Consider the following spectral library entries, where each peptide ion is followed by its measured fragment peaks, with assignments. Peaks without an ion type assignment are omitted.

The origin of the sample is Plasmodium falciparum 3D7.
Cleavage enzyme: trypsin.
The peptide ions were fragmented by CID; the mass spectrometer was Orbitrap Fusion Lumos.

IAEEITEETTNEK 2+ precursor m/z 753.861
276.155=3 = y2+|314.170=7 = b3+|330.130=6 = AEE internal|390.200=7 = y3+|415.221=3 = a4+|443.214=23 = b4+|491.247=11 = y4+|528.302=9 = a5+|
538.289=4 = b5-H2O+|556.299=15 = b5+|592.291=21 = y5+|639.339=8 = b6-H2O+|652.790=6 = y11-H2O++|657.342=3 = b6+|661.804=7 = y11++|703.333=3 = y6-H2O+|
721.338=33 = y6+|768.385=3 = b7-H2O+|786.382=8 = b7+|832.370=4 = y7-H2O+|850.376=40 = y7+|897.420=3 = b8-H2O+|915.428=9 = b8+|933.411=9 = y8-H2O+|
934.397=4 = y8-NH3+|951.425=100 = y8+|998.467=4 = b9-H2O+|1016.471=3 = b9+|1064.509=28 = y9+|1099.510=5 = b10-H2O+|1193.561=9 = y10+|1322.601=9 = y11+|
1360.593=4 = b12+
Estimated confidence: 99%

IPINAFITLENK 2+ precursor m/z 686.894
211.145=3 = b2+|244.128=1 = y2-NH3+|261.156=8 = y2+|299.174=1 = INA internal|324.229=2 = b3+|325.188=9 = PIN internal|333.155=2 = NAF internal|372.188=6 = y3-H2O+|
390.200=4 = y3+|396.225=8 = PINA internal|421.248=1 = b4-NH3+|438.273=4 = b4+|446.241=2 = INAF internal|492.281=2 = b5-NH3+|503.282=8 = y4+|509.309=5 = b5+|
543.295=6 = PINAF internal|587.307=2 = y5-NH3+|604.331=22 = y5+|621.346=4 = y11-H2O++|621.842=12 = y11-NH3++|630.353=100 = y11++|639.351=5 = b6-NH3+|656.376=10 = b6+|
717.414=22 = y6+|769.458=4 = b7+|852.496=5 = b8-H2O+|864.483=36 = y7+|870.509=2 = b8+|935.520=19 = y8+|965.588=1 = b9-H2O+|1049.564=45 = y9+|
1095.607=1 = b10-NH3+|1112.633=5 = b10+|1162.648=18 = y10+|1259.702=8 = y11+
Estimated confidence: 99%

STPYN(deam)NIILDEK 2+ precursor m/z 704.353
276.156=1 = y2+|391.183=1 = y3+|504.267=2 = y4+|610.315=100 = y10++|617.351=2 = y5+|844.478=2 = y7+|959.504=2 = y8+|1122.566=1 = y9+|
1219.622=4 = y10+
Estimated confidence: 95%

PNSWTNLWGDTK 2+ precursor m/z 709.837
212.103=10 = b2+|230.150=6 = y2-H2O+|248.161=38 = y2+|281.126=4 = b3-H2O+|282.112=2 = b3-NH3+|299.135=17 = b3+|363.189=5 = y3+|402.198=3 = y4-H2O+|
420.209=43 = y4+|457.219=8 = a4+|467.204=9 = b4-H2O+|468.186=5 = b4-NH3+|485.215=9 = b4+|558.263=3 = a5+|568.250=7 = b5-H2O+|569.240=5 = b5-NH3+|
586.268=7 = b5+|588.273=5 = y5-H2O+|595.285=20 = y10-H2O++|606.289=87 = y5+|652.804=4 = y11-NH3++|719.371=20 = y6+|795.379=8 = b7-H2O+|796.365=18 = b7-NH3+|
813.386=15 = b7+|816.397=3 = y7-NH3+|833.415=60 = y7+|916.452=5 = y8-H2O+|934.462=100 = y8+|971.469=4 = a8+|981.448=4 = b8-H2O+|982.439=15 = b8-NH3+|
999.473=8 = b8+|1120.540=34 = y9+|1153.505=12 = b10-H2O+|1154.498=15 = b10-NH3+|1171.517=41 = b10+|1189.561=14 = y10-H2O+|1207.573=81 = y10+|1272.564=3 = b11+|
1304.581=4 = y11-NH3+|1321.610=17 = y11+
Estimated confidence: 99%

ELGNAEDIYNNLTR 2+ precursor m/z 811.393
276.167=5 = y2+|389.251=5 = y3+|396.188=7 = b4-H2O+|397.173=3 = b4-NH3+|467.225=32 = b5-H2O+|468.208=5 = b5-NH3+|485.238=2 = b5+|503.295=12 = y4+|
596.267=9 = b6-H2O+|597.253=4 = b6-NH3+|614.282=2 = b6+|617.336=40 = y5+|681.325=2 = y12-H2O++|681.814=3 = y12-NH3++|690.329=9 = y12++|711.294=16 = b7-H2O+|
712.278=4 = b7-NH3+|729.303=3 = b7+|746.879=3 = y13++|762.393=2 = y6-H2O+|763.378=6 = y6-NH3+|780.400=100 = y6+|824.380=7 = b8-H2O+|825.361=7 = b8-NH3+|
842.388=4 = b8+|876.452=2 = y7-NH3+|893.482=25 = y7+|987.440=4 = b9-H2O+|988.429=4 = b9-NH3+|990.493=1 = y8-H2O+|991.487=3 = y8-NH3+|1005.447=3 = b9+|
1008.512=53 = y8+|1119.543=3 = y9-H2O+|1120.518=3 = y9-NH3+|1137.553=39 = y9+|1208.590=16 = y10+|1215.526=2 = b11-H2O+|1322.632=2 = y11+|1328.611=6 = b12-H2O+|
1346.622=2 = b12+|1379.644=5 = y12+
Estimated confidence: 99%

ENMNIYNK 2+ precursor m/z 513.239
226.084=6 = b2-H2O+|244.094=3 = b2+|244.129=6 = y2-NH3+|261.156=20 = y2+|357.124=12 = b3-H2O+|391.700=7 = y6++|406.210=6 = y3-H2O+|407.187=4 = y3-NH3+|
424.219=100 = y3+|471.166=21 = b4-H2O+|537.302=21 = y4+|584.250=75 = b5-H2O+|634.324=6 = y5-NH3+|651.344=26 = y5+|747.317=10 = b6-H2O+|782.384=9 = y6+
Estimated confidence: 99%